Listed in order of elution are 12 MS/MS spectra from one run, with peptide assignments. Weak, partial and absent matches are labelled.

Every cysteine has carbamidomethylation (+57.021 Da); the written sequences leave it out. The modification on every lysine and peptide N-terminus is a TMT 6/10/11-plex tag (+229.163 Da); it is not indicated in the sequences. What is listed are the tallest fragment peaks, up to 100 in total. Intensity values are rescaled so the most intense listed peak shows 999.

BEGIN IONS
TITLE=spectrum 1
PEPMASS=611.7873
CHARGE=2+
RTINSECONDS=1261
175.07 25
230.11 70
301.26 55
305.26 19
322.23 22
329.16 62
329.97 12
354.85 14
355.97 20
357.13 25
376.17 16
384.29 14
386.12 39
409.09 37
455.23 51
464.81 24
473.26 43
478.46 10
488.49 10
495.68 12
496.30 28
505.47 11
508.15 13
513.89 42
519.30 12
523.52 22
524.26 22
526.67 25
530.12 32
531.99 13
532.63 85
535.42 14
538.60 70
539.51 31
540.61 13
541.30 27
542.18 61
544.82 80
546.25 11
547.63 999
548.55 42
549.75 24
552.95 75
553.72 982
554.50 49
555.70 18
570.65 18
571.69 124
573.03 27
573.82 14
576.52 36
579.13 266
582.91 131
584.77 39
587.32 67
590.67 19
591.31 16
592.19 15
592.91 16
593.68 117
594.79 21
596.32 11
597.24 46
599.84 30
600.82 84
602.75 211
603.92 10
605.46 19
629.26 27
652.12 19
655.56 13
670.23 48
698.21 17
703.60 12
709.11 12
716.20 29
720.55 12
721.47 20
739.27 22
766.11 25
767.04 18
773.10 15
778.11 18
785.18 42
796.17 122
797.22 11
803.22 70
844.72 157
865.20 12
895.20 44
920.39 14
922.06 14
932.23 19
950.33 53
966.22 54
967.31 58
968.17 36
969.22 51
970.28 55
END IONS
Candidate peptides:
1) VGS[Phospho]SSSSFR (prob. 0.65)
2) VGSS[Phospho]SSSFR (prob. 0.25)
3) VGSSS[Phospho]SSFR (prob. 0.05)
Peaks accounted for for the first candidate: 175.07 y1 | 322.23 y2 | 409.09 y3 | 582.91 y5 | 670.23 y6 | 329.16 b1 | 386.12 b2 | 739.27 y7-H3PO4 | 455.23 b3-H3PO4 | 542.18 b4-H3PO4 | 629.26 b5-H3PO4 | 716.20 b6-H3PO4 | 803.22 b7-H3PO4 | 950.33 b8-H3PO4 | 796.17 y8-H3PO4 or b6-H2O | 602.75 parent-H2O^2

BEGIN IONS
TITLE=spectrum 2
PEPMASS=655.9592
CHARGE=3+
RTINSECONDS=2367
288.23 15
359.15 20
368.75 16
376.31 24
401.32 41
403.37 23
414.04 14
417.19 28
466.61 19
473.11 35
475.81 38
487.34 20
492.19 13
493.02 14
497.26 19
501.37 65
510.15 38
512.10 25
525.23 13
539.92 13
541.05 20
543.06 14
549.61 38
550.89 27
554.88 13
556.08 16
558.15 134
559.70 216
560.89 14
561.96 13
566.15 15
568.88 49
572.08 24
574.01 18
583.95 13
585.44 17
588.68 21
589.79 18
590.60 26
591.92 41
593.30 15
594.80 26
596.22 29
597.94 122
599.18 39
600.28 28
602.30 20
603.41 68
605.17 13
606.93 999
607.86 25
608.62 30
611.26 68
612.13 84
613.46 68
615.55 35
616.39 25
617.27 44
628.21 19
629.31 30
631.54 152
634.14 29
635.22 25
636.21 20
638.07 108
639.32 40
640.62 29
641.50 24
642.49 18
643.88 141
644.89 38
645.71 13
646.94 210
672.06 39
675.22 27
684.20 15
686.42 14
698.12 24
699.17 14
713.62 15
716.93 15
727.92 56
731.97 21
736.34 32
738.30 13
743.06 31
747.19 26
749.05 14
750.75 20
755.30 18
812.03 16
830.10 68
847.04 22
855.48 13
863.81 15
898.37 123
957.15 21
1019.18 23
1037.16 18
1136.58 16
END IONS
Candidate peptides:
1) EQMMNSSVSSGSGS[Phospho]LR (prob. 0.85)
2) EQMMNSSVSSGS[Phospho]GSLR (prob. 0.05)
Peaks accounted for for the first candidate: 512.10 y4 | 359.15 b1 | 487.34 b2 | 612.13 b9^2 | 501.37 y5-H3PO4 | 558.15 y6-H3PO4 | 559.70 b8-H2O^2 | 646.94 b10-H2O^2

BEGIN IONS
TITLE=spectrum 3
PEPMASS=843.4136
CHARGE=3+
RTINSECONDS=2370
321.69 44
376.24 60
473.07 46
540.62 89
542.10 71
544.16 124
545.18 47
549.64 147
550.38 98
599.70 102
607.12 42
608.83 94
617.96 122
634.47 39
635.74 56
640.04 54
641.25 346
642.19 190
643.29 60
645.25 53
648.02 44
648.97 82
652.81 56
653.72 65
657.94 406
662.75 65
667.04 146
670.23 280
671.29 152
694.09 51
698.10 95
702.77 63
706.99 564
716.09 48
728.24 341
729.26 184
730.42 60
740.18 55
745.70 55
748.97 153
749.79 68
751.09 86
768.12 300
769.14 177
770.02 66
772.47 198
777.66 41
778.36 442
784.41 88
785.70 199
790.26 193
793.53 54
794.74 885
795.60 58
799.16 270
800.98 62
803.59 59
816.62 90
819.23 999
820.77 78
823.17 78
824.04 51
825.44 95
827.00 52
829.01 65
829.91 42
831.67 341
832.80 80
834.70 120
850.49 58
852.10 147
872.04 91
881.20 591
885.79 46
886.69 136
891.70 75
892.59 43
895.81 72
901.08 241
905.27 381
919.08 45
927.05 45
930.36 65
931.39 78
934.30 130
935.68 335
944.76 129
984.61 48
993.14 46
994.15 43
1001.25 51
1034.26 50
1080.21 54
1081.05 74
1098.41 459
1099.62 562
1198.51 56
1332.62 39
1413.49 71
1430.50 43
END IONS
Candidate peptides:
1) RSSQPS[Phospho]PTT[Phospho]VPASDSPPAK (prob. 0.25)
2) RSSQPS[Phospho]PT[Phospho]TVPASDSPPAK (prob. 0.25)
3) RS[Phospho]SQPS[Phospho]PTTVPASDSPPAK (prob. 0.20)
4) RSS[Phospho]QPS[Phospho]PTTVPASDSPPAK (prob. 0.15)
Peaks accounted for for the first candidate: 376.24 y1 | 544.16 y3 | 641.25 y4 | 728.24 y5 | 930.36 y7 | 1098.41 y9 | 549.64 y9^2 | 599.70 y10^2 | 473.07 b2 | 1430.50 b10 | 901.08 b14^2 | 944.76 b15^2 | 825.44 y6-H2O | 540.62 y9-H2O^2 | 670.23 b4-H2O | 934.30 b6-H2O | 1332.62 b10-H3PO4 | 667.04 b10-H3PO4^2 | 751.09 b12-H3PO4^2 | 794.74 b13-H3PO4^2 | 852.10 b14-H3PO4^2 | 834.70 b13-NH3^2 or b13-H2O^2 | 872.04 y15-H3PO4^2 or y14^2 | 545.18 y3 isotope | 642.19 y4 isotope | 671.29 b4-H2O isotope | 729.26 y5 isotope

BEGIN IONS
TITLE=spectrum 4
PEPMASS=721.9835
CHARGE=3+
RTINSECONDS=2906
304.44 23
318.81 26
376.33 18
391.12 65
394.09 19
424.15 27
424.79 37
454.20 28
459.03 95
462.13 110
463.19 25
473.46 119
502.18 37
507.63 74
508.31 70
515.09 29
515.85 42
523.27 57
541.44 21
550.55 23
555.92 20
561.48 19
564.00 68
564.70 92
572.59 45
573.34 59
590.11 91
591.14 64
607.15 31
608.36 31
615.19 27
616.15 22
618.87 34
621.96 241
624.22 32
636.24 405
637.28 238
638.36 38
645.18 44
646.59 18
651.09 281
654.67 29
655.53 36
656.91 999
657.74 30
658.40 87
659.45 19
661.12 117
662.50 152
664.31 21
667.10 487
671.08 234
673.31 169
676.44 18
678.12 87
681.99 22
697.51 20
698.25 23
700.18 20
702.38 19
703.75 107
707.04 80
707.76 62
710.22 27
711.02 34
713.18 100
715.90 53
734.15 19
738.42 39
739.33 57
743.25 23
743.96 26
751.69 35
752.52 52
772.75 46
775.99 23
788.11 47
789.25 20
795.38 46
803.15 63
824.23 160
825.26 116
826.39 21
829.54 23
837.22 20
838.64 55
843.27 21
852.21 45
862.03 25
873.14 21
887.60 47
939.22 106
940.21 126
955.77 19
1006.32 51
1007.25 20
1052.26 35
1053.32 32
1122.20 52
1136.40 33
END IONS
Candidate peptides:
1) SHS[Phospho]LPNS[Phospho]LDYAQASER (prob. 0.80)
2) S[Phospho]HSLPNS[Phospho]LDYAQASER (prob. 0.20)
Peaks accounted for for the first candidate: 391.12 y3 | 462.13 y4 | 590.11 y5 | 661.12 y6 | 824.23 y7 | 939.22 y8 | 1052.26 y9 | 667.10 y11^2 | 454.20 b2 | 734.15 b4 | 671.08 b9^2 | 636.24 b4-H3PO4 | 424.15 b6-H3PO4^2 | 507.63 b7-H3PO4^2 | 564.70 b8-H3PO4^2 | 621.96 b9-H3PO4^2 | 703.75 b10-H3PO4^2 | 463.19 y4 isotope

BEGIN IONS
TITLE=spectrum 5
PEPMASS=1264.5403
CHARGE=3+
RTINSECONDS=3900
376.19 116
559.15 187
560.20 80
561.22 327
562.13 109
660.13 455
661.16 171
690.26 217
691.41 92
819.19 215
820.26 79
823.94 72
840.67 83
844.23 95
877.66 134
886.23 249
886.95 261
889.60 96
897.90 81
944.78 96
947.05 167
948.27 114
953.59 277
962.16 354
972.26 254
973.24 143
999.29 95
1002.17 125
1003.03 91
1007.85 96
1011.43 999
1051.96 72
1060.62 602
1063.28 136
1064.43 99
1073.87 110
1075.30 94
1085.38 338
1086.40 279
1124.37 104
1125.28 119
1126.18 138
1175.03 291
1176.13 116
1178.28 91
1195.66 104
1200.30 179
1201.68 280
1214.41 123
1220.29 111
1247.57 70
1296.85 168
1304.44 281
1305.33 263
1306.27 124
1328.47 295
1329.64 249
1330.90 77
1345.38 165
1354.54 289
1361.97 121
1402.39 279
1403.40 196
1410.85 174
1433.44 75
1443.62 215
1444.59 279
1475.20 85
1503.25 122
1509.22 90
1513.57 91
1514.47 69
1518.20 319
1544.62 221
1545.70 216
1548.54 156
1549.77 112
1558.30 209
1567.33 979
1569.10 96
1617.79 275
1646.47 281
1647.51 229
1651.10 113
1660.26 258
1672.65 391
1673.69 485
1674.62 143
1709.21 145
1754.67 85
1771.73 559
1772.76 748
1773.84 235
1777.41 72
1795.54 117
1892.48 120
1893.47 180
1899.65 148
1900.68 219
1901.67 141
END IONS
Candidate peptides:
1) AEETPSQLDQDTQVQDMDEGS[Phospho]DDEEEGQK (prob. 0.99)
Peaks accounted for: 376.19 y1 | 561.22 y3 | 690.26 y4 | 819.19 y5 | 1063.28 y7 | 1178.28 y8 | 1345.38 y9 | 1402.39 y10 | 1646.47 y12 | 823.94 y12^2 | 1777.41 y13 | 1892.48 y14 | 947.05 y14^2 | 1060.62 y16^2 | 1124.37 y17^2 | 1175.03 y18^2 | 1296.85 y20^2 | 1518.20 y24^2 | 559.15 b3 | 660.13 b4 | 844.23 b6 | 972.26 b7 | 1085.38 b8 | 1328.47 b10 | 1443.62 b11 | 1544.62 b12 | 1672.65 b13 | 1771.73 b14 | 886.23 b14^2 | 1007.85 b16^2 | 1073.87 b17^2 | 1195.66 b19^2 | 1304.44 y10-H3PO4 | 1433.44 y11-H3PO4 | 1548.54 y12-H3PO4 | 897.90 y14-H3PO4^2 | 1075.30 y17-H3PO4^2 | 1567.33 b26-H3PO4^2 | 560.20 b3 isotope | 562.13 y3 isotope | 661.16 b4 isotope | 691.41 y4 isotope | 820.26 y5 isotope | 973.24 b7 isotope | 1064.43 y7 isotope | 1086.40 b8 isotope | 1305.33 y10-H3PO4 isotope | 1329.64 b10 isotope | 1403.40 y10 isotope | 1545.70 b12 isotope | 1647.51 y12 isotope | 1673.69 b13 isotope | 1772.76 b14 isotope

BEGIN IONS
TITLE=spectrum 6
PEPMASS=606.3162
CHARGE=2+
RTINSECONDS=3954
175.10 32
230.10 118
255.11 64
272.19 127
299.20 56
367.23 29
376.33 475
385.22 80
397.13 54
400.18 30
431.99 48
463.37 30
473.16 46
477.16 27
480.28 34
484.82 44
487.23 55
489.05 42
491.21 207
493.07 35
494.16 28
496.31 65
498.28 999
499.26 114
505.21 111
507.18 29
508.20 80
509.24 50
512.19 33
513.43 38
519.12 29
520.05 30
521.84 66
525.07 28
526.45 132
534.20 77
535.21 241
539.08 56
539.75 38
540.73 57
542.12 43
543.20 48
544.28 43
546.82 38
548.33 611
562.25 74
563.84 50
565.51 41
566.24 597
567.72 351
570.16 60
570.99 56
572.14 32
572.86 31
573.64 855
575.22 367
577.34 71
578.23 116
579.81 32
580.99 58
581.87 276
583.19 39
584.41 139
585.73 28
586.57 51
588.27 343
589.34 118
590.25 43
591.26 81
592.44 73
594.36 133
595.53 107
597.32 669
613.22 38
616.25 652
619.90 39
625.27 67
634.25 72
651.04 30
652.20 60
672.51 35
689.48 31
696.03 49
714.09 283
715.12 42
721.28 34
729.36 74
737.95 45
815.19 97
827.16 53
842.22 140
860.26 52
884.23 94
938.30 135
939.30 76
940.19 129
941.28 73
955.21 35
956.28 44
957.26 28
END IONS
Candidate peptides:
1) S[Phospho]TTDLLPR (prob. 0.95)
Peaks accounted for: 175.10 y1 | 272.19 y2 | 385.22 y3 | 498.28 y4 | 613.22 y5 | 815.19 y7 | 397.13 b1 | 714.09 b4 | 827.16 b5 | 940.19 b6 | 400.18 b2-H3PO4 | 616.25 b4-H3PO4 | 729.36 b5-H3PO4 | 842.22 b6-H3PO4 | 597.32 parent-H2O^2 | 499.26 y4 isotope | 715.12 b4 isotope | 941.28 b6 isotope

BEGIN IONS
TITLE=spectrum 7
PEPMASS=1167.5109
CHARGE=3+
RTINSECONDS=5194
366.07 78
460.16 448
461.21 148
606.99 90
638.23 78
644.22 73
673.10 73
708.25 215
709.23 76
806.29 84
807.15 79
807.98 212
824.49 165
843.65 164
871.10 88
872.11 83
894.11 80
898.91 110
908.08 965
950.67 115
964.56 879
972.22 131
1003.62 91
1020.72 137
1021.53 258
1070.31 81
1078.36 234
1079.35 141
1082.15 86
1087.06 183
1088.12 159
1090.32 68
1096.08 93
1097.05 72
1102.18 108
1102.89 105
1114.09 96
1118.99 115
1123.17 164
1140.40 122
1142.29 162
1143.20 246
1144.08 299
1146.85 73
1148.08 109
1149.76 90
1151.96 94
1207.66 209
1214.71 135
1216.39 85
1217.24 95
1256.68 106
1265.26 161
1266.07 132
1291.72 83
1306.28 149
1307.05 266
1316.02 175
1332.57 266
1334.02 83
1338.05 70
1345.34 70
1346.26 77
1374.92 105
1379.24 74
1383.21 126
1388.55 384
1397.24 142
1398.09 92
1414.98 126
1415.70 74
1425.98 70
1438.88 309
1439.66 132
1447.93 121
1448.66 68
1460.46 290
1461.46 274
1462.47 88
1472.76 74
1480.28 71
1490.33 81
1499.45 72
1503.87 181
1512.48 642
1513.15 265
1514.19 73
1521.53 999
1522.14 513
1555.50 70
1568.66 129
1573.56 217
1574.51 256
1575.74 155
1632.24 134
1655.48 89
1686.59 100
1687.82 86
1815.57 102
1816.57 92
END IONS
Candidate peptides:
1) THAVSVSETDDY[Phospho]AEIIDEEDTYTM[Oxidation]PSTR (prob. 0.98)
Peaks accounted for: 460.16 y4 | 708.25 y6 | 972.22 y8 | 1216.39 y10 | 1345.34 y11 | 673.10 y11^2 | 1460.46 y12 | 1573.56 y13 | 1686.59 y14 | 1815.57 y15 | 1123.17 y18^2 | 1388.55 y23^2 | 638.23 b4 | 824.49 b6 | 807.98 b12^2 | 964.56 b15^2 | 1078.36 b17^2 | 1143.20 b18^2 | 1207.66 b19^2 | 1265.26 b20^2 | 1316.02 b21^2 | 1397.24 b22^2 | 1521.53 b24^2 | 1070.31 y9-NH3 | 1555.50 y13-H2O | 1472.76 y25-H2O^2 | 806.29 b6-H2O | 898.91 b14-H2O^2 | 908.08 b14^2 or y15^2 | 461.21 y4 isotope | 709.23 y6 isotope | 1461.46 y12 isotope | 1574.51 y13 isotope | 1816.57 y15 isotope

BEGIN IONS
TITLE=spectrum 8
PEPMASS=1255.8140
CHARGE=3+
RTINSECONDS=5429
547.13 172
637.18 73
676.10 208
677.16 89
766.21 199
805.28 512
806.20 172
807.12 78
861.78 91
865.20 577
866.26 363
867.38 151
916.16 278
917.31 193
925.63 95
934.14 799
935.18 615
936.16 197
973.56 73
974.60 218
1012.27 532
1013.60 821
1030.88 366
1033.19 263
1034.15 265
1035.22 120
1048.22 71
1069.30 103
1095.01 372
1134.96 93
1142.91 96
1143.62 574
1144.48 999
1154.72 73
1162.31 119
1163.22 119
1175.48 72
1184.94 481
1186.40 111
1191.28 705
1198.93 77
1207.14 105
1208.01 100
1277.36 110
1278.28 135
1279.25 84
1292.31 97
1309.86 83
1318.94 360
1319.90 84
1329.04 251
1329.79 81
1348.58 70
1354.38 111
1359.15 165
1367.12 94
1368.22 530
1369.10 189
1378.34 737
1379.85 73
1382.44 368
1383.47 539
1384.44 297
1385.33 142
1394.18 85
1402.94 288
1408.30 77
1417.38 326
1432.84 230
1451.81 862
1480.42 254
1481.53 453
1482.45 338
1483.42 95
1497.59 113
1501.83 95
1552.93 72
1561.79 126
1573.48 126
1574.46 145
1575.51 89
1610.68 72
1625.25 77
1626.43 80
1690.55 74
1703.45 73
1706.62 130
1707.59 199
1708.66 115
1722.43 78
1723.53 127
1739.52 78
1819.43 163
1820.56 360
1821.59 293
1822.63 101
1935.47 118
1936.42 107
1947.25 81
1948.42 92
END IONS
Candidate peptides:
1) YEDEVFGDS[Phospho]EPELDEES[Phospho]EDEVEEEQEDR (prob. 0.99)
Peaks accounted for: 547.13 y4 | 676.10 y5 | 805.28 y6 | 934.14 y7 | 1033.19 y8 | 1162.31 y9 | 1277.36 y10 | 973.56 y15^2 | 1030.88 y16^2 | 1095.01 y17^2 | 1143.62 y18^2 | 637.18 b3 | 766.21 b4 | 865.20 b5 | 1012.27 b6 | 1069.30 b7 | 1480.42 b10 | 1706.62 b12 | 1819.43 b13 | 1481.53 b22^2 | 1198.93 y19-H2O^2 | 1382.44 b10-H3PO4 | 1048.22 b16-H3PO4^2 | 1625.25 b25-H3PO4^2 | 916.16 y14^2 or y7-H2O | 1573.48 y12 or y26-H3PO4^2 | 677.16 y5 isotope | 806.20 y6 isotope | 866.26 b5 isotope

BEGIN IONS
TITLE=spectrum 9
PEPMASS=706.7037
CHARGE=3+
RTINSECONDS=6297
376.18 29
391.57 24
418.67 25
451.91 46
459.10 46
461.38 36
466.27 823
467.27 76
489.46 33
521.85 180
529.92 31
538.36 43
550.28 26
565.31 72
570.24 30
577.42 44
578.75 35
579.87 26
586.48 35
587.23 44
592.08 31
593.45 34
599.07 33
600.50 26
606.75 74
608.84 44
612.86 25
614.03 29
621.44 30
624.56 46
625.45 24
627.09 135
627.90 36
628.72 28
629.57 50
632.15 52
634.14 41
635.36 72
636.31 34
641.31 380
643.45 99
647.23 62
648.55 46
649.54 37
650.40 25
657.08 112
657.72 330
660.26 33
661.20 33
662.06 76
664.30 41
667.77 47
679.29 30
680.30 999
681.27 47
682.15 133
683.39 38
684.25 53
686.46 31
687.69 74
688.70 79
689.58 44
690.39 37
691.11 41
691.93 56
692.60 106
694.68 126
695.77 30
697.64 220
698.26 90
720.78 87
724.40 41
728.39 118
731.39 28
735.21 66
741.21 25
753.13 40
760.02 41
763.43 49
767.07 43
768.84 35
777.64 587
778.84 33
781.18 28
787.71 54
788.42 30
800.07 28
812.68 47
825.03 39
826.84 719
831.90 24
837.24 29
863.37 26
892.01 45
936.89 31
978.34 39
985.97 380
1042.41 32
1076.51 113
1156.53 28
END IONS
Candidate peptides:
1) GGDPAAS[Phospho]PGGPPLGLVPPPR (prob. 0.99)
Peaks accounted for: 466.27 y4 | 565.31 y5 | 521.85 y10^2 | 698.26 b6 | 1076.51 b10 | 692.60 b13^2 | 720.78 b14^2 | 777.64 b15^2 | 826.84 b16^2 | 697.64 y15-H3PO4^2 | 680.30 b6-H2O | 643.45 b13-H3PO4^2 | 728.39 b15-H3PO4^2 | 467.27 y4 isotope | 681.27 b6-H2O isotope

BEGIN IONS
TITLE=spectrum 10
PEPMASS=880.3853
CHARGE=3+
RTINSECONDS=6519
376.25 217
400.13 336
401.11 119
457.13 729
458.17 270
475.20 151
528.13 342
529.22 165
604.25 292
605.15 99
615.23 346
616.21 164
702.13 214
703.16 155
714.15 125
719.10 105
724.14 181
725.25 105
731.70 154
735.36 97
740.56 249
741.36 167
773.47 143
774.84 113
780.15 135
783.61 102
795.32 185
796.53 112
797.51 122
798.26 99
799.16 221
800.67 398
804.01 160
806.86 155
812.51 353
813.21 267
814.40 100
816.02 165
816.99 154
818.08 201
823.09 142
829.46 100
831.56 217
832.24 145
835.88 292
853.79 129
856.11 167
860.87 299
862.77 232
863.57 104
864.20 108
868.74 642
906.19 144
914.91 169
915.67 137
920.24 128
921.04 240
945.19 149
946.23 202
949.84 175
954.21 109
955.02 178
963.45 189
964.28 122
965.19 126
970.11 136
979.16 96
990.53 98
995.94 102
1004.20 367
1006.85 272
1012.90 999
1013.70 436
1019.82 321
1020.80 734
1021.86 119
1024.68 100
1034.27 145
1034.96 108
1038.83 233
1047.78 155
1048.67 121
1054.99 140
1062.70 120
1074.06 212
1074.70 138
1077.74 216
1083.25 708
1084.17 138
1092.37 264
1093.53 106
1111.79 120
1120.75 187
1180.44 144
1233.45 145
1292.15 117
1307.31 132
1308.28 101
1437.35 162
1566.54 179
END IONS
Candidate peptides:
1) FSFLAS[Phospho]DTEEEEENSSAGPGAR (prob. 0.65)
2) FSFLASDT[Phospho]EEEEENSSAGPGAR (prob. 0.25)
3) FS[Phospho]FLASDTEEEEENSSAGPGAR (prob. 0.10)
Peaks accounted for for the first candidate: 400.13 y4 | 457.13 y5 | 528.13 y6 | 615.23 y7 | 702.13 y8 | 945.19 y10 | 795.32 b5 | 1012.90 b15^2 | 1004.20 b15-H2O^2 | 1083.25 b17-H2O^2 or y21-H3PO4^2 | 401.11 y4 isotope | 458.17 y5 isotope | 616.21 y7 isotope

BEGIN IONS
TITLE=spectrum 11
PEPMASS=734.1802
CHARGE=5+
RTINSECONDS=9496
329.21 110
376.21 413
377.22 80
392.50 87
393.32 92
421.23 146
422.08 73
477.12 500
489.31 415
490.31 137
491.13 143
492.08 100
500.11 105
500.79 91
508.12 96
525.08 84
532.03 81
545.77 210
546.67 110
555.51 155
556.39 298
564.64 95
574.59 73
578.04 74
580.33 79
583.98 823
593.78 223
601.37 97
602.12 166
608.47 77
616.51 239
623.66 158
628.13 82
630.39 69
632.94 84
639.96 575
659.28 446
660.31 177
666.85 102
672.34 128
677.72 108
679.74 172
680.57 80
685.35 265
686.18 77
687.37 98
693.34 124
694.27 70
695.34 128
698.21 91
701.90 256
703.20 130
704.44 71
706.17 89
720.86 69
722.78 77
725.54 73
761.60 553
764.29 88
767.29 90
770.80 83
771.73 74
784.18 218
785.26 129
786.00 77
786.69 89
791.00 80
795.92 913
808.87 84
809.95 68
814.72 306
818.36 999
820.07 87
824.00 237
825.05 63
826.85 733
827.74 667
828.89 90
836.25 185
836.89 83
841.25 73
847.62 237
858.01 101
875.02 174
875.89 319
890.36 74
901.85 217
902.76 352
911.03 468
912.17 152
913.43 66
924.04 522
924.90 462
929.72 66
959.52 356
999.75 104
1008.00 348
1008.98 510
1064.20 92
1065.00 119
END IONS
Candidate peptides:
1) VPMAGVGGTEGPEQLPAPCPSQTGS[Phospho]PPVGLIK (prob. 0.65)
2) VPMAGVGGTEGPEQLPAPCPS[Phospho]QTGSPPVGLIK (prob. 0.20)
3) VPMAGVGGTEGPEQLPAPCPSQT[Phospho]GSPPVGLIK (prob. 0.15)
Peaks accounted for for the first candidate: 376.21 y1 | 489.31 y2 | 659.28 y4 | 924.04 y15^2 | 1008.00 y17^2 | 329.21 b1 | 685.35 b5 | 841.25 b7 | 911.03 b17^2 | 959.52 y16^2 or b18^2 | 377.22 y1 isotope | 490.31 y2 isotope | 660.31 y4 isotope | 686.18 b5 isotope

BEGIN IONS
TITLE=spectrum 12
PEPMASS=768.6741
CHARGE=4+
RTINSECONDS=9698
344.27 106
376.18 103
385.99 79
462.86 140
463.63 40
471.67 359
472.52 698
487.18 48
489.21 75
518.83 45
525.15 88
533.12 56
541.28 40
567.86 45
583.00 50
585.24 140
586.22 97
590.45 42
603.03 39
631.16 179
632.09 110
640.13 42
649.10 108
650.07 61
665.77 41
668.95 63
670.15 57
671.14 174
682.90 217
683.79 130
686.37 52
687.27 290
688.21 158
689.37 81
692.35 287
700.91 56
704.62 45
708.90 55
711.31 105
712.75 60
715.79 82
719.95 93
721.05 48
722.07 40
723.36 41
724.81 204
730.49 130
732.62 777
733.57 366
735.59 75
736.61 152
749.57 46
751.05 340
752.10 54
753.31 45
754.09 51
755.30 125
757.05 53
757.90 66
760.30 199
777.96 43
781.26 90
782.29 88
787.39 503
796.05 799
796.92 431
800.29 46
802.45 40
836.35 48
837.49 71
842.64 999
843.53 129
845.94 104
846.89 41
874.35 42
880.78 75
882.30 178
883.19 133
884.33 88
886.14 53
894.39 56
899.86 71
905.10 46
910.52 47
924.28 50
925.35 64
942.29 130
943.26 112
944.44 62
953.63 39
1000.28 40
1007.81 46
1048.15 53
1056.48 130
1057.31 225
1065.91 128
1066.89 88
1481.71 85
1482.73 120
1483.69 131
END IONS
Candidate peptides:
1) IEIPVTPTSQSVPSS[Phospho]PSIPGTPTLK (prob. 0.70)
2) IEIPVTPTSQSVPS[Phospho]SPSIPGTPTLK (prob. 0.10)
3) IEIPVTPTSQSVPSSPS[Phospho]IPGTPTLK (prob. 0.10)
Peaks accounted for for the first candidate: 376.18 y1 | 489.21 y2 | 590.45 y3 | 687.27 y4 | 344.27 y4^2 | 942.29 y7 | 471.67 y7^2 | 796.05 y13^2 | 845.94 y14^2 | 585.24 b3 | 781.26 b5 | 882.30 b6 | 1481.71 b12 | 1065.91 b18^2 | 732.62 b12-H2O^2 | 1056.48 b18-H2O^2 | 688.21 y4 isotope

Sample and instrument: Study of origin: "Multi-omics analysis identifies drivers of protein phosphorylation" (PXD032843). The specimen is from Mus musculus. Sample conditions: strain: Collaborative Cross strains (mixed in multiplex); material: liver; treatment: fasted 6 hours; extract: Fe-NTA phosphopeptide enrichment; multiplexed samples: male and female mice of 58 Collaborative Cross strains plus pooled reference. The proteins were cleaved with trypsin. The peptide ions were fragmented by CID. Fragment tolerance: 0.5 m/z.